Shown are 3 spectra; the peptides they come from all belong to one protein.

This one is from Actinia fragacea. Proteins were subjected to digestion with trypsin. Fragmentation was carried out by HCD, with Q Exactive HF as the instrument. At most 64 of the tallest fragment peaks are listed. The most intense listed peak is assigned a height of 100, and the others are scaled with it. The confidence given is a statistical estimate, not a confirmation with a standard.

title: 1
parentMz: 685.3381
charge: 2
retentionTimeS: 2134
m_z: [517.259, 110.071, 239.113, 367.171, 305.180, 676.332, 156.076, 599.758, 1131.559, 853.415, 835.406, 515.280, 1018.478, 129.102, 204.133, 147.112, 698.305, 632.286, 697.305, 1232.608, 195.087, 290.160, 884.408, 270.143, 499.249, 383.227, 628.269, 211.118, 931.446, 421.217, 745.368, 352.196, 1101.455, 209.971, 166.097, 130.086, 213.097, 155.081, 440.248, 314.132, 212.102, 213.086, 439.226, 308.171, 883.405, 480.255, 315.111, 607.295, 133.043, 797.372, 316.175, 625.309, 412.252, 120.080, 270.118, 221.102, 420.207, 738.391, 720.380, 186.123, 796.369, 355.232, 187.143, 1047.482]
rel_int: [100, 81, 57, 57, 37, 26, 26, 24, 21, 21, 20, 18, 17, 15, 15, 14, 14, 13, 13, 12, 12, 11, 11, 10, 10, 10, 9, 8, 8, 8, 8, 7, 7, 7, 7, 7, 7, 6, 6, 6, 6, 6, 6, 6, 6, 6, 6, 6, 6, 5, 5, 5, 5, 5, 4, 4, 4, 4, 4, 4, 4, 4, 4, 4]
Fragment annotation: 147.112 = y1 | 204.133 = y2 | 305.180 = y3 | 420.207 = y4 | 517.259 = y5 | 632.286 = y6 | 745.368 = y7 | 931.446 = y8 | 1018.478 = y9 | 1131.559 = y10 | 1232.608 = y11 | 239.113 = b2 | 352.196 = b3 | 439.226 = b4 | 625.309 = b5 | 738.391 = b6 | 853.415 = b7 | 129.102 = y1-H2O | 130.086 = y1-NH3 | 186.123 = y2-H2O | 499.249 = y5-H2O | 221.102 = b2-H2O | 421.217 = b4-H2O | 607.295 = b5-H2O | 720.380 = b6-H2O | 835.406 = b7-H2O | 1047.482 = b9-H2O | 211.118 = a2 | 676.332 = prec-H2O(2+) | 213.086 = int. DP | 314.132 = int. PDT | 110.071 = H immonium
First choice: HTLSWIDPDTGK - almost certain

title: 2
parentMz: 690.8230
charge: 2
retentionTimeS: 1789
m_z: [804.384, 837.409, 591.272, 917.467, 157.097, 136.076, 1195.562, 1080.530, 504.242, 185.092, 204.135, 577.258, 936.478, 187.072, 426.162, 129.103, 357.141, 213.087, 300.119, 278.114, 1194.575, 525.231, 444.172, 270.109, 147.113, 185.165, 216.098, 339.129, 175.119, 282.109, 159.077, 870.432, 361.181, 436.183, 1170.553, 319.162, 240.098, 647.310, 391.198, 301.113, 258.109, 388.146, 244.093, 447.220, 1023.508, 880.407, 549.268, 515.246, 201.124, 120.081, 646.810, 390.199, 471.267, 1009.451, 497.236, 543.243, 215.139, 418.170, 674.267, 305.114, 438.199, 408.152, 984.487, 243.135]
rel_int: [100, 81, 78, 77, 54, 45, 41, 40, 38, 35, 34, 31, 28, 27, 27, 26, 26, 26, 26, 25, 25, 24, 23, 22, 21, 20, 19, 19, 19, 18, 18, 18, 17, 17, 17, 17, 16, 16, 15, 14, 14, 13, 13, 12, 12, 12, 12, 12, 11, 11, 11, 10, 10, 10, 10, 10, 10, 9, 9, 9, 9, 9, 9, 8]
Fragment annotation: 175.119 = y1 | 361.181 = y3 | 917.467 = y8 | 1080.530 = y9 | 1194.575 = y11 | 187.072 = b2 | 244.093 = b3 | 301.113 = b4 | 577.258 = b6 | 804.384 = b8 | 674.267 = y6-NH3 | 159.077 = a2 | 216.098 = a3 | 549.268 = a6 | 278.114 = int. GGY | 388.146 = int. NSEG | 391.198 = int. GGYL | 136.076 = Y immonium
First choice: GEGGYLINSEGER - almost certain

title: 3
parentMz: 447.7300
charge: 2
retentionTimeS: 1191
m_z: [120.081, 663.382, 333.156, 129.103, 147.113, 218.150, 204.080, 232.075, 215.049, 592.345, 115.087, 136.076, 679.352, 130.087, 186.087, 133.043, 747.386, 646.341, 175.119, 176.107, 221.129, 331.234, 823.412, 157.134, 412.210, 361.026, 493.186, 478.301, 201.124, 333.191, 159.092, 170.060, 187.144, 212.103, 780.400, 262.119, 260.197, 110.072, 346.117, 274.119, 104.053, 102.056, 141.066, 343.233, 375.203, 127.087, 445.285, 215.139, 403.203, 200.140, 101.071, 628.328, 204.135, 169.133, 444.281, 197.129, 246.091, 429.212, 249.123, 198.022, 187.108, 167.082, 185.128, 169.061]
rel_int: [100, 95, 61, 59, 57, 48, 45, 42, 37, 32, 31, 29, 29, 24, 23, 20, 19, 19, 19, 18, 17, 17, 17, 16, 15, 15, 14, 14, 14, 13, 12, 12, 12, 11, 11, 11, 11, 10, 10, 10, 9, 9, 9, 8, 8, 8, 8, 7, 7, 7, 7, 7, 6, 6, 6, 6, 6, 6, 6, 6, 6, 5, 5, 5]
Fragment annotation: 147.113 = y1 | 218.150 = y2 | 331.234 = y3 | 478.301 = y4 | 592.345 = y5 | 663.382 = y6 | 823.412 = y7 | 412.210 = y7(2+) | 232.075 = b2 | 129.103 = y1-H2O | 130.087 = y1-NH3 | 200.140 = y2-H2O | 201.124 = y2-NH3 | 204.080 = a2 | 157.134 = int. IA-CO | 185.128 = int. IA | 186.087 = int. AN | 262.119 = int. NF | 333.156 = int. ANF | 346.117 = int. C(cam)AN | 375.203 = int. NFI | 493.186 = int. C(cam)ANF | 120.081 = F immonium | 133.043 = C(cam) immonium
First choice: AC(cam)ANFIAK - almost certain

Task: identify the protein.
Succinate dehydrogenase [ubiquinone] flavoprotein subunit, mitochondrial (LOC116293155, A0A6P8HUS3, Actinia tenebrosa).

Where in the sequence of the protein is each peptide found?
GEGGYLINSEGER (313-325), ACANFIAK (466-473), HTLSWIDPDTGK (625-636).

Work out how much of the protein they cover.
That is 33 of 664 residues, so 5%.